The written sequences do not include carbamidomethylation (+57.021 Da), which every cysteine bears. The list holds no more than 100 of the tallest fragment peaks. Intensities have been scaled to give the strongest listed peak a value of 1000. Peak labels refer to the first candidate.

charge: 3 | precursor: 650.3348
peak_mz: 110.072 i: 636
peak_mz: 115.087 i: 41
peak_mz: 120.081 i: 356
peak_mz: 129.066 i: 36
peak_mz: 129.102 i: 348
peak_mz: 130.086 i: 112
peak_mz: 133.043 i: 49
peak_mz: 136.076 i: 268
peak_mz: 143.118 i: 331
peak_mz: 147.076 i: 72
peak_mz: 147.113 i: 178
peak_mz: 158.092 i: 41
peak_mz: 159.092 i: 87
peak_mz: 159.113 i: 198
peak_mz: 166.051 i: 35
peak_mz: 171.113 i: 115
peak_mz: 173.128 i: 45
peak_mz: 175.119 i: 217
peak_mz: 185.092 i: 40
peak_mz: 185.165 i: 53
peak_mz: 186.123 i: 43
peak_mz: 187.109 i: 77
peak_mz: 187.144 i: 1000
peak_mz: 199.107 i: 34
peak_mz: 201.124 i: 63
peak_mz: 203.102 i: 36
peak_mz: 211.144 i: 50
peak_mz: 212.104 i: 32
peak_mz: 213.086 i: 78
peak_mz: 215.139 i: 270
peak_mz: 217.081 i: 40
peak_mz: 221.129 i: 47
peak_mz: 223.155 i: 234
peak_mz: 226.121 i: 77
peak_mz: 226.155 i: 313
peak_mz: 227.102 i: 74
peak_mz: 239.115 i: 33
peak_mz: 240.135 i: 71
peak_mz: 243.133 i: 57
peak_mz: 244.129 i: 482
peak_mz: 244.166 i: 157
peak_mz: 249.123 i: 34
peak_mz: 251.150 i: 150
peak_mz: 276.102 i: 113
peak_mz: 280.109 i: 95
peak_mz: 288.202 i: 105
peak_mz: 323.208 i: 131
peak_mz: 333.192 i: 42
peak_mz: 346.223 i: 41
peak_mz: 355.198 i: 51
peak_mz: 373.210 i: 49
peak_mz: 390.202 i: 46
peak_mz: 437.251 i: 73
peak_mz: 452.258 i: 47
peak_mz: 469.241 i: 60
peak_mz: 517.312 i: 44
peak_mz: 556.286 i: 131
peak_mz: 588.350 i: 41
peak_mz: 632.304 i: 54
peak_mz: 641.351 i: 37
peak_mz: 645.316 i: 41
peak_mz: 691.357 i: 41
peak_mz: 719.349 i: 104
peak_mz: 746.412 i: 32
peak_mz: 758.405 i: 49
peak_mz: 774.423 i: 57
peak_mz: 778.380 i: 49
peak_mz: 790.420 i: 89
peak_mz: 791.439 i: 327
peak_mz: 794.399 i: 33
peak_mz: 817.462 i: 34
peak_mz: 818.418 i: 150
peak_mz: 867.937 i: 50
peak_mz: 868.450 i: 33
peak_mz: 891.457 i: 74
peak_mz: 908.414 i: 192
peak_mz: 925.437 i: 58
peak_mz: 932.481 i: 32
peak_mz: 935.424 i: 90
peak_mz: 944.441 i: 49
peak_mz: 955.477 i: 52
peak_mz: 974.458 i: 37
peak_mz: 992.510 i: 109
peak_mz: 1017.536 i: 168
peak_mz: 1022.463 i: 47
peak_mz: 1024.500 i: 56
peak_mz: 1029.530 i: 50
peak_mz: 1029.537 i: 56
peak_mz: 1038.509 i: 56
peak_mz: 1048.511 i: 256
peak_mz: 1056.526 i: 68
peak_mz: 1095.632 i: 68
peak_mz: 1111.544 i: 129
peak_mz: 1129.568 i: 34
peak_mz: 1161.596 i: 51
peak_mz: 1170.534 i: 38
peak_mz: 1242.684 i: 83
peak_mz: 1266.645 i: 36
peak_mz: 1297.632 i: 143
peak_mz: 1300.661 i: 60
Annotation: a2 187.144, y2 244.129, imm F 120.081, y7 791.439, b2 215.139, y9 1017.536, int. PKP 323.208, y11 1242.684, y2-18 226.121, y2-17 227.102, y1 147.076, y4 469.241, int. EPK 355.198, b9 1029.530, y15^2+ 867.937, y1-18 129.066, y14^2+ 794.399, b8 932.481
First choice: TLFTDEPKPEPPKPQPQ
ID confidence: 90%
Could also be: none
Theoretical neutral mass: 1947.9942 Da | Precursor error: -6.0 ppm | Intensity explained: 30% | Bond coverage: 9 of 16 | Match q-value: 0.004 | Neutral mass: 1947.983 Da | Termini: one end was not made by the enzyme

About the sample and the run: The study's record names Spodoptera frugiperda and Trichoplusia ni. The sample: strain: Sf21; material: cells; extract: tryptic peptides, high pH reversed-phase prefractionated; method: MaxQuant Andromeda peak list, HCD FTMS. Protein cleavage by trypsin. The software merged each recognised isotope cluster into one peak at charge 1.